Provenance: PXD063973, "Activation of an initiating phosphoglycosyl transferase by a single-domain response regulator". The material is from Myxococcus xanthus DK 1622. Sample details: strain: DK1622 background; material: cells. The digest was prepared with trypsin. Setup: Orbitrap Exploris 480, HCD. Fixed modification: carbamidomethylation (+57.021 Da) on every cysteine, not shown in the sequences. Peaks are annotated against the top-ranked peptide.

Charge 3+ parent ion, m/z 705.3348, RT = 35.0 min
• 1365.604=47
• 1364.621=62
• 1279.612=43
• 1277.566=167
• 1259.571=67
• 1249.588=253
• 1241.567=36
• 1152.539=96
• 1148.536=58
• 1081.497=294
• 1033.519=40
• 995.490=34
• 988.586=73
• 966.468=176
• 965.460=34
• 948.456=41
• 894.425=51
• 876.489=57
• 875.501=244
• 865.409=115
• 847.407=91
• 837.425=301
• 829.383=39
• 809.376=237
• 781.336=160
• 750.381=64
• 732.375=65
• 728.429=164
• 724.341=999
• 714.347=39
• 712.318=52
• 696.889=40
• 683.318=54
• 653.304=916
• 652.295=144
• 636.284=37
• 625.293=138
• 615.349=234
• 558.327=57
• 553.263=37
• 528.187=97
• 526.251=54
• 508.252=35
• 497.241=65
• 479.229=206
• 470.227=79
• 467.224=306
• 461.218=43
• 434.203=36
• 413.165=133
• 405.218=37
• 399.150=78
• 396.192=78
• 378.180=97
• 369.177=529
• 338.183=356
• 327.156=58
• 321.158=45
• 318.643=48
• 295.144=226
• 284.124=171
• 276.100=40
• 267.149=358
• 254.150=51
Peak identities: 338.183 = y2, 467.224 = y3, 653.304 = y4, 327.156 = y4++, 724.341 = y5, 837.425 = y6, 966.468 = y7, 1081.497 = y8, 1152.539 = y9, 1249.588 = y10, 625.293 = y10++, 1364.621 = y11, 809.376 = y14++, 295.144 = b2, 396.192 = b3, 497.241 = b4, 750.381 = b7, 865.409 = b8, 1148.536 = b11, 1277.566 = b12, 321.158 = y2-NH3, 636.284 = y4-NH3, 318.643 = y4-NH3++, 948.456 = y7-H2O, 378.180 = b3-H2O, 479.229 = b4-H2O, 732.375 = b7-H2O, 267.149 = a2, 254.150 = int(PGV), 284.124 = int(DPA), 369.177 = int(PGVD), 399.150 = int(DPAD), 413.165 = int(PADE), 526.251 = int(PADEL)
Proposed peptides:
#1 FFTTPGVDPADELAWEYR | 99%
Modified residues: none
Theoretical neutral mass: 2112.9793 Da
Backbone bonds with an ion: 13 of 17
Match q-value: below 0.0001
From protein: Vitamin B12-dependent ribonucleotide reductase (MXAN_2925, Q1D887)
Observed mass: 2112.983 Da